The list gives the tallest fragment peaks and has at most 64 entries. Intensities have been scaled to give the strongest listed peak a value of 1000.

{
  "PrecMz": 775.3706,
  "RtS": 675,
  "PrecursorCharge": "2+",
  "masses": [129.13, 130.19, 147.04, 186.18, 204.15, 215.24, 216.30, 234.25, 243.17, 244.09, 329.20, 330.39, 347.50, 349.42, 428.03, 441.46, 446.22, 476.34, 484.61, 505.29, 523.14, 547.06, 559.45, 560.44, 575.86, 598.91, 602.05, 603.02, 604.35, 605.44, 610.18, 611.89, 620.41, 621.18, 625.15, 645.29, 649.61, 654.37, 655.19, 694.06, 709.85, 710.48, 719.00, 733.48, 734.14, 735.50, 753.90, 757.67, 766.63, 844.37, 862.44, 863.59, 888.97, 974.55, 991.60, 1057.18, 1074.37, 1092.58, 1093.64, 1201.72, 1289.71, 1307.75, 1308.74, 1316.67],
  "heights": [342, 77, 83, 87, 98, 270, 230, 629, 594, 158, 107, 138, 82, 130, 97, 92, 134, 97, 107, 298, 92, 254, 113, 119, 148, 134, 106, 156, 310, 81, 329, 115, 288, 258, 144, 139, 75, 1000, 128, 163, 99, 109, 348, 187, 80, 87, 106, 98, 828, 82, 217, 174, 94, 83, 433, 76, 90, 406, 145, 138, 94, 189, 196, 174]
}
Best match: IESQTQ[+0.9840]EEVRDSK
Probability: 99%
PTMs: deamidation on Q6
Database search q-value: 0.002
From protein: Secretogranin-2 (SCG2, P13521)
Residues: 257-269
Protein's organism: Homo sapiens
Measured neutral mass: 1548.727 Da
Residues the ladder does not order: S3-Q4
Peak assignments: 129.13 [y1-H2O+], 147.04 [y1+], 215.24 [a2+], 234.25 [y2+], 243.17 [b2+], 505.29 [y4+], 547.06 [y9++], 559.45 [b5+], 604.35 [y5+], 605.44 [y5+ 13C], 654.37 [y11++], 719.00 [y12++], 733.48 [y6+], 766.63 [precursor-H2O++], 862.44 [y7+], 974.55 [y8-NH3+], 991.60 [y8+], 1092.58 [y9+], 1093.64 [y9+ 13C], 1201.72 [b10+], 1307.75 [y11+], 1316.67 [b11+]

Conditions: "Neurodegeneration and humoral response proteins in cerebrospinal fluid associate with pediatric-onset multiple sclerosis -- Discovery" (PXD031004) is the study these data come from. The specimen is from Homo sapiens. The sample: material: cerebrospinal fluid; time: first demyelinating attack. Digestion protease: trypsin. These spectra were measured on Orbitrap Fusion. Fragments were measured at unit resolution, so match them within 0.5 m/z.